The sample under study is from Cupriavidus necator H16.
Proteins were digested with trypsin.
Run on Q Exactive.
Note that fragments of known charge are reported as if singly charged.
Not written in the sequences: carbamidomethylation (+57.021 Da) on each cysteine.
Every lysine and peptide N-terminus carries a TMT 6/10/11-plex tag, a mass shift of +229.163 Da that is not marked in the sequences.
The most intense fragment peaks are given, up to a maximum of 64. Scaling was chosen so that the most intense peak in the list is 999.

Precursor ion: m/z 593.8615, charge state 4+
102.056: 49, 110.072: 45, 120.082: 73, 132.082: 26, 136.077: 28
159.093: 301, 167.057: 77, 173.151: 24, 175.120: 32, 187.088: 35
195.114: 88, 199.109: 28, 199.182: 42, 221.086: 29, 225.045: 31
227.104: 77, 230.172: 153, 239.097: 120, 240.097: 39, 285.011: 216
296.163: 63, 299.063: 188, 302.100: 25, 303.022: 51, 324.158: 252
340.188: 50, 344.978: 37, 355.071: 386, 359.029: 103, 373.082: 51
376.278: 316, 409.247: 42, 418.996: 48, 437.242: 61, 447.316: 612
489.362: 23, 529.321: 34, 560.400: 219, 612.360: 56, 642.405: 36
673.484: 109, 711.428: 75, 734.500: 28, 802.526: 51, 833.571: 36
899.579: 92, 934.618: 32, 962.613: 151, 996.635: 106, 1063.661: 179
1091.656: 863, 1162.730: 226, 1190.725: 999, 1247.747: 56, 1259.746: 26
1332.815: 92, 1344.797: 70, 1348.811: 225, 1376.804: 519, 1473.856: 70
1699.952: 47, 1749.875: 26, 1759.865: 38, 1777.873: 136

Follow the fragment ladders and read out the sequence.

Precursor m/z 593.8615, charge 4+, neutral mass 2371.417 Da.

Here is the y series, read from the C-terminus and starting from water plus a proton (19.018):
y1 376.278: +357.260 = K(+229.16)
y2 447.316: +71.038 = A
y3 560.400: +113.084 = L/I
y4 673.484: +113.084 = L/I
y5 802.526: +129.042 = E
y6 899.579: +97.053 = P
y7 996.635: +97.056 = P
Going from the last y ion to the whole peptide (MH+): 1375.79 = unidentified residues

b ladder from the N-terminus, baseline proton = 1.007:
b2 734.500: +733.493 = possibly F + K(+229.16), after taking off the terminal +229.16 (order not shown)
b3 833.571: +99.071 = V
b4 962.613: +129.042 = E
b5 1091.656: +129.043 = E
b6 1190.725: +99.069 = V
b7 1376.804: +186.079 = W
b8 1473.856: +97.052 = P
b10 1699.952: +226.096 = possibly E + P (order not shown)

These steps get as far as [733.493]VEEVWPPELLAK, leaving the gaps open. L = Leu or Ile.

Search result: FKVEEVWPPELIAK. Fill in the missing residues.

733.493 Da is [TMT6plex]-FK[TMT6plex], whose residues add up to 733.489.
Peptide mass: 2371.412 Da (calculated).

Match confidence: 99%
Marked peaks: 376.278 -> y1 | 447.316 -> y2 | 560.400 -> y3 | 673.484 -> y4 | 802.526 -> y5 | 899.579 -> y6 | 996.635 -> y7 | 734.500 -> b2 | 833.571 -> b3 | 962.613 -> b4 | 1091.656 -> b5 | 1190.725 -> b6 | 1376.804 -> b7 | 1473.856 -> b8 | 1699.952 -> b10 | 934.618 -> a4 | 1063.661 -> a5 | 1162.730 -> a6 | 1348.811 -> a7 | 195.114 -> internal-PP | 199.109 -> internal-PE-CO | 227.104 -> internal-PE | 324.158 -> internal-PPE | 340.188 -> internal-PEL | 437.242 -> internal-PPEL | 102.056 -> Imm-E | 120.082 -> Imm-F | 159.093 -> Imm-W | 230.172 -> tag ion